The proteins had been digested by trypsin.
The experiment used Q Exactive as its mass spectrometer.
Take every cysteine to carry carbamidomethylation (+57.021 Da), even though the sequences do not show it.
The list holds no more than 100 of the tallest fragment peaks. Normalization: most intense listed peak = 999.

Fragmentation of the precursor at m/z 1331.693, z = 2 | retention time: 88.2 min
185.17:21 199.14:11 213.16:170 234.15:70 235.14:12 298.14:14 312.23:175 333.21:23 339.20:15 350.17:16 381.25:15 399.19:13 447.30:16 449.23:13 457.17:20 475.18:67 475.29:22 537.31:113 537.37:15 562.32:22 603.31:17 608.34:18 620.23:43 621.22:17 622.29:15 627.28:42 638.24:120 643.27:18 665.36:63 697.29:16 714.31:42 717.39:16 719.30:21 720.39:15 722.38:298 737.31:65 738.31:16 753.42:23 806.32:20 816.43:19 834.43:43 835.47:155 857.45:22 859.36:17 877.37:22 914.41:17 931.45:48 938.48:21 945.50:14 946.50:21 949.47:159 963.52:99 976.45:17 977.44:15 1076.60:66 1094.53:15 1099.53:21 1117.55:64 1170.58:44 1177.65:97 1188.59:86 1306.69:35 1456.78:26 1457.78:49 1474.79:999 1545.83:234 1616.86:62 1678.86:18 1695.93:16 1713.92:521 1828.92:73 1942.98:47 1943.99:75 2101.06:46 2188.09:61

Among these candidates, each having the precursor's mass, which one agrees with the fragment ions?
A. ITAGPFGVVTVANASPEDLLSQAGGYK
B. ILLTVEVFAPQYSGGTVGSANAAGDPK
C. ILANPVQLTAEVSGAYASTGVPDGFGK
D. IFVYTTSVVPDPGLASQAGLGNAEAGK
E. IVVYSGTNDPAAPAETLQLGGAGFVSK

Chosen: E (IVVYSGTNDPAAPAETLQLGGAGFVSK).

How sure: 0.99
Marked peaks:
| m/z | ion |
|---|---|
| 1474.79 | y15 |
| 1713.92 | y18 |
| 722.38 | y8 |
| 1545.83 | y16 |
| 312.23 | b3 |
| 213.16 | b2 |
| 949.47 | b9 |
| 835.47 | y9 |
| 537.31 | y5 |
| 963.52 | y10 |
| 1177.65 | y12 |
| 1188.59 | b12 |
| 1943.99 | y20 13C |
| 1828.92 | y19 |
| 234.15 | y2 |
| 1076.60 | y11 |
| 1117.55 | b11 |
| 665.36 | y7 |
| 1616.86 | y17 |
| 2188.09 | y23 |
| 1457.78 | y15-NH3 |
| 931.45 | b9-H2O |
| 1942.98 | y20 |
| 2101.06 | y22 |
| 1170.58 | b12-H2O |
| 834.43 | b8 |
| 1306.69 | y13 |
| 1456.78 | y15-H2O |
| 333.21 | y3 |
| 475.29 | b4 |
| 562.32 | b5 |
| 857.45 | y18^2+ |
| 185.17 | a2 |
| 1099.53 | b11-H2O |
| 946.50 | y10-NH3 |
| 816.43 | b8-H2O |
| 608.34 | y6 |
| 447.30 | a4 |
| 1695.93 | y18-H2O |
| 350.17 | int VYS |
| 720.39 | b7 |
| 945.50 | y10-H2O |
| 298.14 | int PAE |
| 399.19 | int PAET |
| 199.14 | int VV |